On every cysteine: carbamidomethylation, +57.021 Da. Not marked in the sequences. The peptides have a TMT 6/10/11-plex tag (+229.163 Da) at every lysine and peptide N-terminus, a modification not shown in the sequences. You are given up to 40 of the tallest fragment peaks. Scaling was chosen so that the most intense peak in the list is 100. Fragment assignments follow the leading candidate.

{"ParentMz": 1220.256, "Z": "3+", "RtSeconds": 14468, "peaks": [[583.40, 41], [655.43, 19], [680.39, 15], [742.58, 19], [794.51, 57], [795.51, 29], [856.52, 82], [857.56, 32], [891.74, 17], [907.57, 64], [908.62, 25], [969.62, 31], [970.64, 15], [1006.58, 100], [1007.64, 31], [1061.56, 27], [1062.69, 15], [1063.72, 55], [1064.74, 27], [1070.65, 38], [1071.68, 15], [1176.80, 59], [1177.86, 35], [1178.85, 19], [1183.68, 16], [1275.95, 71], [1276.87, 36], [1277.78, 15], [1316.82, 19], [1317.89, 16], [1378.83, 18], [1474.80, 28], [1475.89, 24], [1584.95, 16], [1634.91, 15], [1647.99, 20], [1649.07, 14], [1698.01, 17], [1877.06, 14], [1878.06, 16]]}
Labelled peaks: 583.40 = y5; 856.52 = y8 +GTD; 969.62 = y9 +I; 1070.65 = y10 +T; 1316.82 = y12 +DM; 1474.80 = y14 +GT; 1634.91 = y15 +C; 891.74 = y16++ +F; 794.51 = b5; 907.57 = b6 +I; 1063.72 = b8 +VG; 1176.80 = b9 +L; 1275.95 = b10 +V; 1647.99 = b14; 680.39 = b4 or y6-H2O; 1006.58 = y18++ or b7; 1183.68 = y11-H2O or y22-H2O++; 795.51 = b5 isotope; 857.56 = y8 isotope; 908.62 = b6 isotope; 970.64 = y9 isotope; 1064.74 = b8 isotope; 1071.68 = y10 isotope; 1177.86 = b9 isotope; 1276.87 = b10 isotope; 1317.89 = y12 isotope; 1475.89 = y14 isotope; 1649.07 = b14 isotope
Assignment: SSYLNIVGLVGSIDN[Deamidated]DFCGTDMTIGTDSALHR (60%) or SSYLNIVGLVGSIDNDFCGTDMTIGTDSALHR as its M+1 isotope (15%) or anything else (25%)
Either deamidation, or the instrument picked a heavier isotope.
Precursor neutral mass: 3657.746 Da

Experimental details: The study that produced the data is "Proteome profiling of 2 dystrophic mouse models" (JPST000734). Sample from Mus musculus. Protease: trypsin. The spectra come from Q Exactive, and fragmentation was by CID. Fragments were measured at unit resolution, so match them within 0.5 m/z.